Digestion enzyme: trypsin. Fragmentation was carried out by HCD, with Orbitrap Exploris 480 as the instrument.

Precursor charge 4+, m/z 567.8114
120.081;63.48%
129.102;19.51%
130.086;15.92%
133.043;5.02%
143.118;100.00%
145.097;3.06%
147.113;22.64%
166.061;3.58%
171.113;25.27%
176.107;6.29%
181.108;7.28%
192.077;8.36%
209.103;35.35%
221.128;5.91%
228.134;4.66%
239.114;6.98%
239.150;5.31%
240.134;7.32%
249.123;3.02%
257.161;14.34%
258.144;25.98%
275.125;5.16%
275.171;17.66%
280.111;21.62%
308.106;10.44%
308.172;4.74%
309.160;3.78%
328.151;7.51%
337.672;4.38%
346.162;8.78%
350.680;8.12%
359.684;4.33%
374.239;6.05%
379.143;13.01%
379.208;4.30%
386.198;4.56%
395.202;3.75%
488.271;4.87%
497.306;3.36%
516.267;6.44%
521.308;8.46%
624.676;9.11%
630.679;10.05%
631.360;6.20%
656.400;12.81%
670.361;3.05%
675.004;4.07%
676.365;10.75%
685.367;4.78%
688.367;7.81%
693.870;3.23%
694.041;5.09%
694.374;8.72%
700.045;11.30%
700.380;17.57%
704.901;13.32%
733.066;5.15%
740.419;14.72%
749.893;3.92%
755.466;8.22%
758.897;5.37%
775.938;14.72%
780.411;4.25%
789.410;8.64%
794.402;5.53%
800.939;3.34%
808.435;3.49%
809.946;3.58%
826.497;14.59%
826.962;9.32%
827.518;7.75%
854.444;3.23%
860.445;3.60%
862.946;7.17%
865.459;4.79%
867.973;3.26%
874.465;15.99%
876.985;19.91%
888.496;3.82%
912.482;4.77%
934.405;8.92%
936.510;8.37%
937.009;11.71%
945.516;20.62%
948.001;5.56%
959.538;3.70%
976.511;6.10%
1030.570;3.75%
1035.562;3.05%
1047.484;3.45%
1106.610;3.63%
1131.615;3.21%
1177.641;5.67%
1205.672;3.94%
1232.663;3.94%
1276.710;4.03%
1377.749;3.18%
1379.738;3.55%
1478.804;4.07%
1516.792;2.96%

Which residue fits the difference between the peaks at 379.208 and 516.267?
The difference is 137.059, which corresponds to histidine (H), residue mass 137.059.

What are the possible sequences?
AVAHHTTAAFIRVVGSEFVQK
Probability: 99%

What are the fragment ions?
120.08 imm F
129.10 y(1)-H2O
130.09 y(1)-NH3
143.12 a(2)
147.11 y(1)
171.11 b(2)
181.11 internal AH-CO
209.10 internal AH
228.13 internal VQ
239.11 internal HT
257.16 y(2)-H2O
258.14 y(2)-NH3
275.13 internal HH
275.17 y(2)
308.17 internal VAH
309.16 b(6)^2+
346.16 internal AHH
350.68 b(7)-H2O^2+
359.68 b(7)^2+
374.24 y(3)
379.21 b(4)
386.20 b(8)-H2O^2+
395.20 b(8)^2+
488.27 a(5)
516.27 b(5)
521.31 y(4)
630.68 y(17)^3+
631.36 y(11)^2+
676.37 y(18)^3+
700.05 y(19)^3+
700.38 y(19)^3+ isotope
704.90 y(12)^2+
733.07 y(20)^3+
740.42 y(13)^2+
775.94 y(14)^2+
794.40 y(7)
800.94 b(16)-H2O^2+
809.95 b(16)^2+
860.45 b(9)
865.46 b(17)-H2O^2+
867.97 y(16)-H2O^2+
874.47 b(17)^2+
876.99 y(16)^2+
936.51 y(17)-H2O^2+
937.01 y(17)-NH3^2+
945.52 y(17)^2+
948.00 b(18)^2+
1131.62 y(10)-NH3

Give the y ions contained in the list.
y1, y2, y3, y4, y7, y11, y12, y13, y14, y16, y17, y18, y19 and y20.